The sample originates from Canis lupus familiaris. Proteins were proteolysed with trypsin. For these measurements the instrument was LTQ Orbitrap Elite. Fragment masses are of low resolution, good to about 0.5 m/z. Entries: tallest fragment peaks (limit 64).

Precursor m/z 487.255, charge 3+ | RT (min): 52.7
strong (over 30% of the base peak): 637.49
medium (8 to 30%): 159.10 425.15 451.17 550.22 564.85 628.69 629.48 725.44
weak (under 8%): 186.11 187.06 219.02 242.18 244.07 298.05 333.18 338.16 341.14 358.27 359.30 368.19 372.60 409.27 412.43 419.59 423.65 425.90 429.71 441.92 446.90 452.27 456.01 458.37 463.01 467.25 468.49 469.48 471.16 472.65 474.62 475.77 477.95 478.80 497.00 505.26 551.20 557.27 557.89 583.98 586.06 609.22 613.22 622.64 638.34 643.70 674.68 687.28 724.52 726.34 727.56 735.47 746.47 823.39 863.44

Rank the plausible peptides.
{"SVC[Carbamidomethyl]HLQK[Carbamidomethyl]VFER": 0.90}

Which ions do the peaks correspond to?
451.17 y(3)
550.22 y(4)
735.47 y(5)
863.44 y(6)
637.49 y(9)++
187.06 b(2)
725.44 b(6)
159.10 a(2)
628.69 y(9)-H2O++ or y(9)-NH3++
452.27 y(3) isotope

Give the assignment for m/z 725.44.
m/z 725.44: b(6), the first 6 residues (SVCHLQ), charge 1+.